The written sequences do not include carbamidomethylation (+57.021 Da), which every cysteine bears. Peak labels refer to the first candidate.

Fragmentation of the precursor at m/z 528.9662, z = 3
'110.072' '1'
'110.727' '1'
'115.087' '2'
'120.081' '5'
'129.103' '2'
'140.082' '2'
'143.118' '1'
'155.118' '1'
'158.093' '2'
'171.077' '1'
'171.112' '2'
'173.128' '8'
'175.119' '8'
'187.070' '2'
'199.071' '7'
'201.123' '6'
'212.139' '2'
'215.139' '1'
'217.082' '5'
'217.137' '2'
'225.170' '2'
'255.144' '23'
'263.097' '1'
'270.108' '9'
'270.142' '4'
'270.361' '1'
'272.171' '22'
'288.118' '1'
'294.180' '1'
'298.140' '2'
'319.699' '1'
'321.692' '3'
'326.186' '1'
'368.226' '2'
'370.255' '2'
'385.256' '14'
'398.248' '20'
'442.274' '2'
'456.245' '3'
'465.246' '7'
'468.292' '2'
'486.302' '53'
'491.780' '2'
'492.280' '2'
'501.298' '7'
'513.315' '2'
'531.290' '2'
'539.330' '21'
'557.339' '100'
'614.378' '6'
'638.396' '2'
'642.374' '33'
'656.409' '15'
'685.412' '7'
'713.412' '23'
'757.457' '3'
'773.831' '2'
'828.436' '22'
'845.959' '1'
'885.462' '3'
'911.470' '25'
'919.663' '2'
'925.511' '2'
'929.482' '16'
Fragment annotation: 175.12 is y1 | 272.17 is y2 | 385.26 is y3 | 486.30 is y4 | 557.34 is y5 | 656.41 is y6 | 757.46 is y7 | 398.25 is b3 | 642.37 is b5 | 321.69 is b5^2 | 713.41 is b6 | 828.44 is b7 | 929.48 is b8 | 465.25 is b8^2 | 158.09 is y1-NH3 | 255.14 is y2-NH3 | 368.23 is y3-NH3 | 468.29 is y4-H2O | 539.33 is y5-H2O | 638.40 is y6-H2O | 319.70 is y6-H2O^2 | 925.51 is y9-H2O | 911.47 is b8-H2O | 456.25 is b8-H2O^2 | 370.26 is a3 | 614.38 is a5 | 685.41 is a6 | 143.12 is int(VA-CO) | 171.11 is int(VA) | 173.13 is int(TV-CO) | 187.07 is int(AD) | 199.07 is int(DT-H2O) | 201.12 is int(TV) | 215.14 is int(TL) | 217.08 is int(DT) | 270.11 is int(ADT-H2O) | 288.12 is int(ADT)
Peptide call: RIQMLADTVATLPR
Estimated confidence: very high
Other possibilities: none
Modified residues: none | Cleavages seen: 10 of 13 | Neutral mass: 1583.877 Da | Stretches of unproven order: R1-Q3, M4-L5

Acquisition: The sample was prepared from Homo sapiens. The protease used was trypsin. Peptide fragmentation: HCD.